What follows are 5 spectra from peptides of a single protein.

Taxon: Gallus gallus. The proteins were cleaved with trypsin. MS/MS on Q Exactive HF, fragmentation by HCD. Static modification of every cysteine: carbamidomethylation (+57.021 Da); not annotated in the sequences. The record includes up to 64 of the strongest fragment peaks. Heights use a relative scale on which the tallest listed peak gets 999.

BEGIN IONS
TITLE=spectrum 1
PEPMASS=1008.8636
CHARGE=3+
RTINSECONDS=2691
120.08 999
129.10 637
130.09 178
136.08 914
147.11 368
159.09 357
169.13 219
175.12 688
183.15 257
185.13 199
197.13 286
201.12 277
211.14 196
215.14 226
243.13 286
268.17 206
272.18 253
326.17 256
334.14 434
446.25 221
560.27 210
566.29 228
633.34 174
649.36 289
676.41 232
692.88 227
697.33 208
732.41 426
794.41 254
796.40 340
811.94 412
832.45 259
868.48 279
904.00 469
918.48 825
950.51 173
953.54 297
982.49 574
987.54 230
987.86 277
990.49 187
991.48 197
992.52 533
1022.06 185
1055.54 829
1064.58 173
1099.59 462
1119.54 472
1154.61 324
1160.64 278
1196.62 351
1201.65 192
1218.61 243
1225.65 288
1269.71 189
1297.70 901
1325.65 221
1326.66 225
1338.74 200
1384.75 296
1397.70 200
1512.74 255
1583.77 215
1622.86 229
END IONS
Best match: LSDLHLDRPIHPLDLAVHWVEFVM(+15.99)R
Assignment confidence: 0.99
Marked peaks: 120.08 [immonium F], 1297.70 [b(11)], 1055.54 [y(8)-CH4SO], 918.48 [y(7)-CH4SO], 175.12 [y(1)], 982.49 [y(7)], 1119.54 [y(8)], 904.00 [b(16)(2+)], 732.41 [y(6)-CH4SO], 811.94 [b(14)(2+)], 159.09 [immonium W], 796.40 [y(6)], 1154.61 [y(9)-CH4SO], 953.54 [b(17)(2+)], 649.36 [b(11)(2+)], 1225.65 [y(10)-CH4SO], 868.48 [b(15)(2+)], 1160.64 [b(10)], 201.12 [b(2)], 326.17 [internal PLD], 794.41 [b(7)], 1218.61 [y(9)], 1622.86 [b(14)], 566.29 [b(5)], 560.27 [y(8)(2+)], 697.33 [y(5)], 1338.74 [y(11)-CH4SO], 1269.71 [a(11)], 1022.06 [b(18)(2+)], 633.34 [y(5)-CH4SO], 950.51 [b(8)]

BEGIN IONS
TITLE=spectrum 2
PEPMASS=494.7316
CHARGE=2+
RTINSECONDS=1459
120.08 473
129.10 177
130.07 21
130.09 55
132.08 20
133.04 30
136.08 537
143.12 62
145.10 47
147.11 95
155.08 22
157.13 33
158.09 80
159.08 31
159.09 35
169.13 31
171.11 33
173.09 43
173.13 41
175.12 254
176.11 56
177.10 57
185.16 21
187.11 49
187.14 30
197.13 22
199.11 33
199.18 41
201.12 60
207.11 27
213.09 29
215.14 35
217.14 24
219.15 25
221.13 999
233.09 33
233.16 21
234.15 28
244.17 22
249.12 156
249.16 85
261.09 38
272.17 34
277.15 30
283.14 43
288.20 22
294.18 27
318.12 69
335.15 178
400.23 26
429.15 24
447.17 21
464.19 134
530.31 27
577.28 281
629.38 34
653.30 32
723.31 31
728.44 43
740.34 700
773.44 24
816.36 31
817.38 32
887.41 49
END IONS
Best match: TFYLECR
Assignment confidence: 0.99
Marked peaks: 221.13 [a(2)], 740.34 [y(5)], 136.08 [immonium Y], 120.08 [immonium F], 577.28 [y(4)], 175.12 [y(1)], 335.15 [y(2)], 249.12 [b(2)], 464.19 [y(3)], 249.16 [internal YL-CO], 158.09 [y(1)-NH3], 318.12 [y(2)-NH3], 887.41 [y(6)], 723.31 [y(5)-NH3], 277.15 [internal YL], 133.04 [immonium C(cam)], 447.17 [y(3)-NH3]

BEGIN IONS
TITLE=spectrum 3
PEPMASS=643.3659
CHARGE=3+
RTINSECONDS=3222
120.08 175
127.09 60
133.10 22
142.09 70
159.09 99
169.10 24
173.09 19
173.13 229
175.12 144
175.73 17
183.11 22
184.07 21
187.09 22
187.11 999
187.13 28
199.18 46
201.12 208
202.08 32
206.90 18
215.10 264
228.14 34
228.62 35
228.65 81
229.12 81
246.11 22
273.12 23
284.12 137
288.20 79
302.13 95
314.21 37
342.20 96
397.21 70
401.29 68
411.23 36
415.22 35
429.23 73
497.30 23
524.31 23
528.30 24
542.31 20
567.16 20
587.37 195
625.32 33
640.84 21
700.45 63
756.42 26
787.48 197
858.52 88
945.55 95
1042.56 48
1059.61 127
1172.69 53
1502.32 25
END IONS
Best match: DVSLLDLLNSASIWLLR
Assignment confidence: 0.99
Marked peaks: 187.11 [a(2)], 215.10 [b(2)], 173.13 [internal SL-CO], 201.12 [internal SL], 787.48 [y(6)], 587.37 [y(4)], 175.12 [y(1)], 284.12 [b(3)-H2O], 159.09 [immonium W], 342.20 [internal LLD], 302.13 [b(3)], 945.55 [y(8)], 858.52 [y(7)], 229.12 [internal LD], 288.20 [y(2)], 429.23 [internal SLLD], 397.21 [b(4)-H2O], 401.29 [y(3)], 700.45 [y(5)], 1172.69 [y(10)], 1042.56 [y(9)-NH3], 415.22 [b(4)], 228.14 [internal LN], 625.32 [b(6)-H2O], 202.08 [internal NS], 756.42 [b(7)], 528.30 [b(5)], 273.12 [internal NSA], 183.11 [internal SL-H2O], 246.11 [internal SAS], 184.07 [internal NS-H2O]

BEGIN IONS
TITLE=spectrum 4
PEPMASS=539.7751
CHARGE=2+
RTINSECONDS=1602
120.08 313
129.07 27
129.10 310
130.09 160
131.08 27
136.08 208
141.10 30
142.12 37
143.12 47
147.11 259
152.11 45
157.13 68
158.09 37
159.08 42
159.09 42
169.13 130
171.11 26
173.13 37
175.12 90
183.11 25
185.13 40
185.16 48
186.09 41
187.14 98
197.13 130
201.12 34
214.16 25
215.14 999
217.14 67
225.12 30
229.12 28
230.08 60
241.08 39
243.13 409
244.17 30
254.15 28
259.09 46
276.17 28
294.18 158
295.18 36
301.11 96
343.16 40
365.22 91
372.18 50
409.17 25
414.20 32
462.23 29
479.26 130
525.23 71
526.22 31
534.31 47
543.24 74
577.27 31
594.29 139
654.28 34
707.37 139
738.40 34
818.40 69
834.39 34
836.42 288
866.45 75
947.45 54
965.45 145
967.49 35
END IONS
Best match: LEELDNAFK
Assignment confidence: 0.99
Marked peaks: 215.14 [a(2)], 243.13 [b(2)], 120.08 [immonium F], 129.10 [y(1)-H2O], 836.42 [y(7)], 147.11 [y(1)], 130.09 [y(1)-NH3], 294.18 [y(2)], 965.45 [y(8)], 707.37 [y(6)], 594.29 [y(5)], 479.26 [y(4)], 301.11 [internal DNA], 365.22 [y(3)], 818.40 [y(7)-H2O], 230.08 [internal DN], 947.45 [y(8)-H2O], 372.18 [b(3)], 259.09 [internal EE], 186.09 [internal NA], 343.16 [internal LDN], 241.08 [internal EE-H2O], 158.09 [internal NA-CO], 201.12 [internal LD-CO], 414.20 [internal LDNA], 225.12 [b(2)-H2O], 462.23 [y(4)-NH3], 229.12 [internal LD], 276.17 [y(2)-H2O]

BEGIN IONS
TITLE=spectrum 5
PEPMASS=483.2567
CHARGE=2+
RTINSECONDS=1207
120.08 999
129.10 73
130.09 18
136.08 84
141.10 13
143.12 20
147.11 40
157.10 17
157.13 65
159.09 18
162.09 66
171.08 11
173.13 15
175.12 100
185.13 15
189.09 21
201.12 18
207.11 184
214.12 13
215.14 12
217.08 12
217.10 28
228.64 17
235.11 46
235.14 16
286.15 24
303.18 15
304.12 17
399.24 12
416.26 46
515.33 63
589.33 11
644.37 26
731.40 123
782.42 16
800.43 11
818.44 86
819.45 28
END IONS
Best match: FSSEVLQR
Assignment confidence: 0.99
Marked peaks: 120.08 [immonium F], 207.11 [a(2)], 731.40 [y(6)], 175.12 [y(1)], 818.44 [y(7)], 515.33 [y(4)], 235.11 [b(2)], 416.26 [y(3)], 217.10 [b(2)-H2O], 644.37 [y(5)], 286.15 [y(2)-NH3], 303.18 [y(2)], 399.24 [y(3)-NH3], 800.43 [y(7)-H2O]

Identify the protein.
glucuronosyltransferase (UGT1A1, A0A8V0Y9N8).

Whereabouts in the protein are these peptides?
LEELDNAFK (84-92), TFYLECR (498-504), FSSEVLQR (609-616), DVSLLDLLNSASIWLLR (617-633), LSDLHLDRPIHPLDLAVHWVEFVMR (819-843).

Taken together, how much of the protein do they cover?
66 of 909 residues (7%).